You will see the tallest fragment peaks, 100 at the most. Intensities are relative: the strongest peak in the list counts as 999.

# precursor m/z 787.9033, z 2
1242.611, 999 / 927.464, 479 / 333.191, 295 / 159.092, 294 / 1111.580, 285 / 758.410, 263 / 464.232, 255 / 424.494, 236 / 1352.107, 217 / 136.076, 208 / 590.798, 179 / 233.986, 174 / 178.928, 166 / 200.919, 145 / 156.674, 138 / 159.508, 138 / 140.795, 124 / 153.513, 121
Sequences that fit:
1. ATRPDGTIDLAMWK (confidence 0.60)
What each peak is: 159.092 imm(W), 333.191 y2, 464.232 y3, 1111.580 b11, 1242.611 b12

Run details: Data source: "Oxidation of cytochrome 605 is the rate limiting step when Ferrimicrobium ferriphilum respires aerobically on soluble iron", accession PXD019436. Sample from Ferrimicrobium acidiphilum DSM 19497. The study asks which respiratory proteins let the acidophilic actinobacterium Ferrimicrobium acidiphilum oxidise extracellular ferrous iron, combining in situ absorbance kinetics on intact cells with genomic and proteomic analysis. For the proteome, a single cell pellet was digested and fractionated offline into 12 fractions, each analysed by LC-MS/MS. Sample conditions: strain: DSM 19497; material: cells. Cleaved with trypsin. Acquisition details: instrument Orbitrap Fusion, fragmentation HCD.